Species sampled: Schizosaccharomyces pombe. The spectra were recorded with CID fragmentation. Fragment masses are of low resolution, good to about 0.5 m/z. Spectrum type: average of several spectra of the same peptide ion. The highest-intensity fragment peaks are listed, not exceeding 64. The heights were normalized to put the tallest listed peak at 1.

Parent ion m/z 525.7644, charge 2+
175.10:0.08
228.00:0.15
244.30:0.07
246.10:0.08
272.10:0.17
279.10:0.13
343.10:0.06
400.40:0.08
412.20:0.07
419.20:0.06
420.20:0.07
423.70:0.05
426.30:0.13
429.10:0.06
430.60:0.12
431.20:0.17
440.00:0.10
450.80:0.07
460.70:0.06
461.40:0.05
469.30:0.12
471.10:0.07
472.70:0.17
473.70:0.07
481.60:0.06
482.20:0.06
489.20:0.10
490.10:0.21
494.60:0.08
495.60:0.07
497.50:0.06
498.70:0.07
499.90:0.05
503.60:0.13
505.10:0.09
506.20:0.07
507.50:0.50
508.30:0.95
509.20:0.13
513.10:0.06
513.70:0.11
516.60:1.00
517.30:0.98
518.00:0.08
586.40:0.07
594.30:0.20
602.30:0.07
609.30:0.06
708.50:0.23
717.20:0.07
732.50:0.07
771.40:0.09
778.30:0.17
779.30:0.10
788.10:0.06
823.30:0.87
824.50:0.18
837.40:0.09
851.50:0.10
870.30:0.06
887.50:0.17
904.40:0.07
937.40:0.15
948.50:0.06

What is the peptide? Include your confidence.
  LNDNYNAVK | 99%

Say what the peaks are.
mz,ion
246.10,y_2
431.20,y_4
594.30,y_5
823.30,y_7
412.20,y_7++
937.40,y_8
469.30,y_8++
228.00,b_2
343.10,b_3
904.40,b_8
602.30,b_5-H2O
717.20,b_6-NH3
516.60,parent-H2O++